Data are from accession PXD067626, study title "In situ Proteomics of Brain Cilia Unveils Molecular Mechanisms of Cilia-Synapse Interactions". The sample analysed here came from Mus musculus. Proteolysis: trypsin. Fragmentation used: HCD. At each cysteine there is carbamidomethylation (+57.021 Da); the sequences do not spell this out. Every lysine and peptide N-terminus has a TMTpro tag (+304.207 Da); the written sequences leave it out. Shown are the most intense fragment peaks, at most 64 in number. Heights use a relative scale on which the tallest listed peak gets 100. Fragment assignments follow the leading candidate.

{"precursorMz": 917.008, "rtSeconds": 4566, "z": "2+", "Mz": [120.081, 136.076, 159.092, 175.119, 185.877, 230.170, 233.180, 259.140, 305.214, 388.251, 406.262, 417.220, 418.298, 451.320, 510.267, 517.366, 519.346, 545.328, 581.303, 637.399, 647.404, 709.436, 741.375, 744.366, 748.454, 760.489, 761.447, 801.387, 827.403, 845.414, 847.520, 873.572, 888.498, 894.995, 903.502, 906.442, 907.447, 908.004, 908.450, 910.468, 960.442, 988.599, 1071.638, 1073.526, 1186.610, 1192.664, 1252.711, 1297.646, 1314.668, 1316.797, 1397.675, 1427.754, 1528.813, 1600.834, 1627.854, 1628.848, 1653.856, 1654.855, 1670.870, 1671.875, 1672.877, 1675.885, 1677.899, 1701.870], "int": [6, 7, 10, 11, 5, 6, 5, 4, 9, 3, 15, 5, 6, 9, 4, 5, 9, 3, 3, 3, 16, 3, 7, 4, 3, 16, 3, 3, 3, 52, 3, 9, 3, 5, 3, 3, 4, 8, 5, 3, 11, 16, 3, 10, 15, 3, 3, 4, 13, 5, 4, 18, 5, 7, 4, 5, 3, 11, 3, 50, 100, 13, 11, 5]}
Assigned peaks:
120.081  imm. F
136.076  imm. Y
175.119  y1
259.140  y2-NH3
305.214  tag ion
406.262  b1
510.267  y4
519.346  b2
581.303  y5
647.404  b3
744.366  y6
760.489  b4
827.403  y7-H2O
845.414  y7
873.572  b5
908.004  parent-H2O²⁺
960.442  y8
988.599  b6
1071.638  b7-H2O
1073.526  y9
1186.610  y10
1252.711  b8
1297.646  y11-NH3
1314.668  y11
1427.754  y12
Sequence: TLQLIDTYASFTR (high)
Modified residues: only the fixed ones; Calculated monoisotopic mass: 1832.0005 Da; Share of listed intensity explained: 44%; Bond coverage: 10 of 12; Protein: E3 ubiquitin-protein ligase UBR4 (Ubr4, A2AN08); Specificity: one end was not made by the enzyme